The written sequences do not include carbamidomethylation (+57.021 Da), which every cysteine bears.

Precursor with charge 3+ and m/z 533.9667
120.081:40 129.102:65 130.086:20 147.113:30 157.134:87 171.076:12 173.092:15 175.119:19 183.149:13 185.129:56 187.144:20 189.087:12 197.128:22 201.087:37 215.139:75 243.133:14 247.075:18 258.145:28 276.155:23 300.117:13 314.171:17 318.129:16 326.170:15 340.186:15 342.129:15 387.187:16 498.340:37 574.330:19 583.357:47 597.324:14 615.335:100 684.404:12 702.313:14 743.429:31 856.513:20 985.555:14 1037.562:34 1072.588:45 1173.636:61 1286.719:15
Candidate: LAEITSEIKPIEEK, 0.99
Calculated mass: 1598.8767 Da
Precursor mass error: +1.0 ppm
Matched intensity: 76%
Bonds covered: 10 of 13
Neutral mass: 1598.878 Da
Stretches of unproven order: L1-A2, P10-E12
Fragment ions:
y1: 147.113
y2: 276.155
y6: 743.429
y7: 856.513
y9: 1072.588
y10: 1173.636
y11: 1286.719
b2: 185.129
b3: 314.171
b6: 615.335
b9: 985.555
y1-H2O: 129.102
y1-NH3: 130.086
y2-H2O: 258.145
y3-H2O: 387.187
b6-H2O: 597.324
a2: 157.134
int. TS-H2O: 171.076
int. AE-CO: 173.092
int. IT-CO: 187.144
int. TS: 189.087
int. IT-H2O: 197.128
int. AE: 201.087
int. IT: 215.139
int. EI: 243.133
int. TSE-H2O: 300.117
int. TSE: 318.129
int. PIE: 340.186

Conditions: Species in the dataset: Spodoptera frugiperda and Trichoplusia ni. Enzymatic digestion was performed using trypsin. Fragment peaks have been charge-reduced to 1+ wherever their charge could be determined.